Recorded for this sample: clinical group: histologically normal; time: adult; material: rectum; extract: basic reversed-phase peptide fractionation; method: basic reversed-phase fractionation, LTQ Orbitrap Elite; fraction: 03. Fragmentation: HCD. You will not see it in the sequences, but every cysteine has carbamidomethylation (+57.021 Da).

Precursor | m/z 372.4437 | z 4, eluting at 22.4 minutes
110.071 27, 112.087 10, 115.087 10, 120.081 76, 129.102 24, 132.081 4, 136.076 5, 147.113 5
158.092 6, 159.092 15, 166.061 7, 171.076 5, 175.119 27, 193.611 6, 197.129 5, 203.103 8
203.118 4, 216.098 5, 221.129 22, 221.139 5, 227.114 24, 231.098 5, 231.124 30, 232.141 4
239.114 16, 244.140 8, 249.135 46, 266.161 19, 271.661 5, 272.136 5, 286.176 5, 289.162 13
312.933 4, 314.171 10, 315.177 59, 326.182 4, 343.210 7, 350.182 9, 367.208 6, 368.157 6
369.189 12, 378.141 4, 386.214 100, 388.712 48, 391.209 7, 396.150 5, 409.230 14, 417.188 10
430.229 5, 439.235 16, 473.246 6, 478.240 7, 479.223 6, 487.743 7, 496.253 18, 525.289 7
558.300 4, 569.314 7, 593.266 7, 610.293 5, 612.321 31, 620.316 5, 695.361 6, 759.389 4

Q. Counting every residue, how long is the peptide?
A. 13 residues in total.

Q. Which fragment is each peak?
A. 386.214 -> y4 | 120.081 -> immonium F | 315.177 -> y6(2+) | 388.712 -> y7(2+) | 249.135 -> b2-NH3 | 612.321 -> y6-NH3 | 110.071 -> immonium H | 175.119 -> y1 | 266.161 -> b2 | 496.253 -> b4 | 239.114 -> int HT | 439.235 -> y8(2+) | 289.162 -> y3 | 369.189 -> y4-NH3 | 112.087 -> immonium R-NH3 | 350.182 -> b3-NH3 | 203.103 -> int TE-CO | 244.140 -> int SR | 478.240 -> b4-H2O | 487.743 -> y9-NH3(2+) | 525.289 -> y5-NH3 | 391.209 -> int FSR | 593.266 -> b5-NH3 | 193.611 -> y4(2+) | 368.157 -> int HTE | 479.223 -> b4-NH3 | 158.092 -> y1-NH3 | 367.208 -> b3 | 610.293 -> b5 | 271.661 -> y5(2+) | 231.098 -> int TE | 272.136 -> y3-NH3 | 216.098 -> int NT | 430.229 -> y8-H2O(2+) | 232.141 -> y2 | 759.389 -> y7-NH3

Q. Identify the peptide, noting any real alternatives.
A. {"KHTENTFSRPGGR": "99%"}

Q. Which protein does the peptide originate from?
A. Caldesmon (CALD1, Q05682), residues 504 to 516.